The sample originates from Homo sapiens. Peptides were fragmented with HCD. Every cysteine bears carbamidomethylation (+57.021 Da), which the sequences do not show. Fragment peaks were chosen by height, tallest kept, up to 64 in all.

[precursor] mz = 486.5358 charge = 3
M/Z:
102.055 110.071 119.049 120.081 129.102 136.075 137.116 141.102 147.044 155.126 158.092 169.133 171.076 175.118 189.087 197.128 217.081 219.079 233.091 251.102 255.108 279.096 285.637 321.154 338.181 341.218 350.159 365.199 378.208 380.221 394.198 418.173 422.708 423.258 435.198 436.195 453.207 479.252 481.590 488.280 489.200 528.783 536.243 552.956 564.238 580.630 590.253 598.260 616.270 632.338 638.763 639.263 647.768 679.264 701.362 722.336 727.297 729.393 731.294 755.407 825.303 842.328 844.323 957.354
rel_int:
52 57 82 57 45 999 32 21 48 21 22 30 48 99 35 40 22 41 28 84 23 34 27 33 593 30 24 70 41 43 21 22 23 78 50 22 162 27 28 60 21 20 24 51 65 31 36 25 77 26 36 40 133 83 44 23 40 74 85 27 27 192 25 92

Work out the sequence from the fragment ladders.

The precursor is at m/z 486.5358, its charge is 3+, and its neutral mass is 1456.586 Da.

y ladder as read from the C-terminus, with water plus a proton (19.018) as the base:
y1 175.118: +156.100 = R
y2 338.181: +163.063 = Y
y3 453.207: +115.026 = D
y4 616.270: +163.063 = Y
y5 731.294: +115.024 = D
Difference between MH+ and the last y ion: 726.30 = unidentified residues

b series from the N-terminal end, starting value H+ (1.007):
b2 279.096: +278.089 = possibly D + Y, or M + M(+15.99) (order not shown)
b3 435.198: +156.102 = R
b4 598.260: +163.062 = Y
b5 727.297: +129.037 = E
b6 842.328: +115.031 = D

From these steps alone: <278.089>RYEDYDYR.

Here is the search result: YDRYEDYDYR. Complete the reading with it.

278.089 Da is YD, whose residues add up to 278.090.
The peptide's calculated mass is 1456.590 Da.

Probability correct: 0.99
Peak annotations: imm. E 102.055 | imm. Y 136.075 | y1-NH3 158.092 | y1 175.118 | a2 251.102 | b2 279.096 | y2-NH3 321.154 | y2 338.181 | b3-NH3 418.173 | b3 435.198 | y3 453.207 | DRYE internal 564.238 | y8(2+) 590.253 | b4 598.260 | y4 616.270 | y9-H2O(2+) 638.763 | y9-H2O(2+) 13C 639.263 | y9(2+) 647.768 | b5 727.297 | y5 731.294 | b6-NH3 825.303 | b6 842.328